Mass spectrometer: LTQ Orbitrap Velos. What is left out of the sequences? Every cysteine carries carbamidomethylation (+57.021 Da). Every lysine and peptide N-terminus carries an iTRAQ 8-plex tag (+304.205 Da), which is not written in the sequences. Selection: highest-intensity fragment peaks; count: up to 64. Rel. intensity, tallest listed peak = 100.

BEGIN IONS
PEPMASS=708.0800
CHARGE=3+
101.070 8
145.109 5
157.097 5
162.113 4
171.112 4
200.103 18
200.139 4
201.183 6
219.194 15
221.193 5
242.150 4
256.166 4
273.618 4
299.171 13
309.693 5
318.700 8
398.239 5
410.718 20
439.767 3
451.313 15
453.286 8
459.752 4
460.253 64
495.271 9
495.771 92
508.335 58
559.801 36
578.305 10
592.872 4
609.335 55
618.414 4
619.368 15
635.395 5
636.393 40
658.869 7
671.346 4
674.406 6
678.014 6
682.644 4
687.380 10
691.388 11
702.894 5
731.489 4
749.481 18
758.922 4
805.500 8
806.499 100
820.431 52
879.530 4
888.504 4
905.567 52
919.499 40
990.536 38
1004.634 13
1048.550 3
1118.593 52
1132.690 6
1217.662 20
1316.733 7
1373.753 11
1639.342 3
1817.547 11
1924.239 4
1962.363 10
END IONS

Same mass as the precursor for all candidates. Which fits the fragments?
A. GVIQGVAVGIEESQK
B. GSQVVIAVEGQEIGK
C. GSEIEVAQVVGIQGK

Answer: C
b and y ions matched to peaks: 2 for A, 4 for B and 19 for C.

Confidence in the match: 99%
Annotation:
806.50  y5
508.34  y2
905.57  y6
820.43  b5
1118.59  b8
636.39  y3
919.50  b6
990.54  b7
1217.66  b9
749.48  y4
200.10  internal AQ
451.31  y1
619.37  y3-NH3
1004.63  y7
299.17  internal VAQ
691.39  b4
1373.75  b11
578.31  b3
453.29  y6(2+)
101.07  immonium Q
318.70  y3(2+)
1316.73  b10
1132.69  y8
398.24  internal VAQV
157.10  internal VG
256.17  internal VVG
171.11  internal VA
242.15  internal IQ